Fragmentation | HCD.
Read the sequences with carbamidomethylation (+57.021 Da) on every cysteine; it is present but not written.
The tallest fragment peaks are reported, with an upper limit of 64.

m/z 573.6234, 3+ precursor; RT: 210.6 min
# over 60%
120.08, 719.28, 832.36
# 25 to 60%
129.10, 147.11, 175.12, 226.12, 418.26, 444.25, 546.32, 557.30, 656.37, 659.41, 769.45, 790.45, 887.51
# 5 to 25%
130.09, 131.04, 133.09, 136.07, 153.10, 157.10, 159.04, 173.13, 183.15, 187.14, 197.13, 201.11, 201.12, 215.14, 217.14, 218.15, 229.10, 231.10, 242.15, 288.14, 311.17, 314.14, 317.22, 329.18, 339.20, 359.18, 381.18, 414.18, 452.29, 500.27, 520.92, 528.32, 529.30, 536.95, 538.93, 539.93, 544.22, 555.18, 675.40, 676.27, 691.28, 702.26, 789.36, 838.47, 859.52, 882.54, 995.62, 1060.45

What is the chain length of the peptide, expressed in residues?
Its length is 14 residues.

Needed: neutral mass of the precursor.
(m/z − 1.00728) × 3 = 1717.848 Da.

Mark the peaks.
120.08: imm. F, 129.10: y1-H2O+, 130.09: y1-NH3+, 131.04: a1+, 147.11: y1+, 159.04: b1+, 201.11: internal PM-CO, 201.12: y2-NH3+, 218.15: y2+, 229.10: internal PM, 242.15: internal LQ, 311.17: internal QTV-H2O, 317.22: y3+, 329.18: internal QTV, 414.18: internal FEH, 418.26: y4+, 444.25: y8++, 528.32: y5-H2O+, 529.30: y5-NH3+, 546.32: y5+, 659.41: y6+, 691.28: a5+, 719.28: b5+, 790.45: y7+, 832.36: b6+, 887.51: y8+, 1060.45: b8+

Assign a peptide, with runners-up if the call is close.
1. [+43.0058]-DFEHFLPMLQTVAK, probability 99%

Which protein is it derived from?
Myosin light polypeptide 6 (MYL6, P60660), residues 66 to 79.

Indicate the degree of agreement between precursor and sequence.
Theory gives m/z 573.6239; the error is then -0.8 ppm.